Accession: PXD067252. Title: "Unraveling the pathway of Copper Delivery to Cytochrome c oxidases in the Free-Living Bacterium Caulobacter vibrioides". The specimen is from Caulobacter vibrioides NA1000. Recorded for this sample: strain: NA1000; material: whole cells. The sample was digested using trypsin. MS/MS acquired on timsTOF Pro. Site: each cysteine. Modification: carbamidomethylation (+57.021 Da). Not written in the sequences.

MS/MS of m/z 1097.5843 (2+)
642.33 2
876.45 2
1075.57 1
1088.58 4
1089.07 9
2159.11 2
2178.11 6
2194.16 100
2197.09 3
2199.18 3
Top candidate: QVLEATPHVLLAGEGASQFAR 60%
Neutral mass: 2193.154 Da
Peak labels:
642.33 2 b6
876.45 2 b8
1075.57 1 unknown
1088.58 4 p-H2O 2+
1089.07 9 p-NH3 2+
2159.11 2 unknown
2178.11 6 unknown
2194.16 100 p
2197.09 3 unknown
2199.18 3 unknown